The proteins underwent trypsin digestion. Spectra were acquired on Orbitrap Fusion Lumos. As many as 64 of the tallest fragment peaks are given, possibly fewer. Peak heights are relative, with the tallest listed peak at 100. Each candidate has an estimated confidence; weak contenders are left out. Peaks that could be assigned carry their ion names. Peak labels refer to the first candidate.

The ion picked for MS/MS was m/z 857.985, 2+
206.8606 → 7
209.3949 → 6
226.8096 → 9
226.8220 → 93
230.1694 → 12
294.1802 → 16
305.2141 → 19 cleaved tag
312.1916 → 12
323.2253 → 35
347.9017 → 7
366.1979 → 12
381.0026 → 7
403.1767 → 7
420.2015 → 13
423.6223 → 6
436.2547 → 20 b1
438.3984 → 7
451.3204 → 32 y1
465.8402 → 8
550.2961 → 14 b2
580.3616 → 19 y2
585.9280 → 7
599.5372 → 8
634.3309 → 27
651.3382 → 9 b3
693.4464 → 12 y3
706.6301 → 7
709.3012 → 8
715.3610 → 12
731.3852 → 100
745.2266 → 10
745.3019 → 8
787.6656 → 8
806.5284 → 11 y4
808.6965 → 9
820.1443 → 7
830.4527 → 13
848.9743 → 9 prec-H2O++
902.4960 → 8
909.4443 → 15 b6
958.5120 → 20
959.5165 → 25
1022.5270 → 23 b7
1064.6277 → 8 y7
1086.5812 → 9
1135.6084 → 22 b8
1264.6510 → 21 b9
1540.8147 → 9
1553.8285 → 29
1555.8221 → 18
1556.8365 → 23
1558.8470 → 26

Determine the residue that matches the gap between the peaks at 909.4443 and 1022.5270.
Measured gap 113.0827 versus residue mass 113.0841: a match to leucine or isoleucine (L/I).

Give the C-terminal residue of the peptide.
Lysine (K).

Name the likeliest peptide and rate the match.
#1 [+304.2071]-MNTSGNLIEK[+304.2071], probability 0.99